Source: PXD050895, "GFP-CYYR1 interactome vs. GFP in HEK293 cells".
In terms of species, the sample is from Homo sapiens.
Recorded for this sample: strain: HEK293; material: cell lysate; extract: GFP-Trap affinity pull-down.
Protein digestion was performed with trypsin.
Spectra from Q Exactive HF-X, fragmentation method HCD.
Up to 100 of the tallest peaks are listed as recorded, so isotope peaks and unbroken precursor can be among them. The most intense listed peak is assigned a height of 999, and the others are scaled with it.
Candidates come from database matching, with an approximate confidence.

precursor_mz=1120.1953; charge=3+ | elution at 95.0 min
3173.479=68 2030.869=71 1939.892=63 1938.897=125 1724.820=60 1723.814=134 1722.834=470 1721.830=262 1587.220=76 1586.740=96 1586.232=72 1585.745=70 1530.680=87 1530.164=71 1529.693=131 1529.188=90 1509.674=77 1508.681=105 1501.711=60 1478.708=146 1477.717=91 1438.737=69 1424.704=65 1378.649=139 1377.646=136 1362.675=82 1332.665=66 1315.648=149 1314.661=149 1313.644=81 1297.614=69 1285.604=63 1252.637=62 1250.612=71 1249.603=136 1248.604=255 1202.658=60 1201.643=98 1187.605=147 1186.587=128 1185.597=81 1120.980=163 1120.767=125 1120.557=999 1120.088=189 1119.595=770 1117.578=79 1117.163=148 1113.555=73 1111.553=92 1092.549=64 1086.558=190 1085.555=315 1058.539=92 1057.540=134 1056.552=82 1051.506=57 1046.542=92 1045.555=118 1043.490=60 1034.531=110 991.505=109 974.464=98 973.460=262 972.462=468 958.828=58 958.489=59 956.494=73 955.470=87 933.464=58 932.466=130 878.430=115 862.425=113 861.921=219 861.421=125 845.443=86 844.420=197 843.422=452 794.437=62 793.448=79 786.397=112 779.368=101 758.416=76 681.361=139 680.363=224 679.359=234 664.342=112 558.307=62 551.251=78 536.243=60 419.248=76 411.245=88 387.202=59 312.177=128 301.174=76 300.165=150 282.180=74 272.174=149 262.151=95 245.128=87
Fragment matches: y2 312.177; y3 411.245; y4 558.307; y6 786.397; y7 843.422; y8 972.462; y9 1085.555; y10 1248.604; y11 1377.646; y12 1508.681; y26^2 1501.711; b3-18 282.180; y7 iso1 844.420; y8 iso1 973.460; y8 iso2 974.464; y9 iso1 1086.558; y10 iso1 1249.603; y10 iso2 1250.612; y11 iso1 1378.649; y12 iso1 1509.674
Best hit: SVLGGDCLLKFSLDVCEAMEYLEGNNFVHR
Est. probability: 90%
Formula: C147H228N38O46S3 | Protein's organism: Homo sapiens | Precursor neutral mass: 3357.564 Da | Stretches of unproven order: S1-G4, G5-A18, H29-R30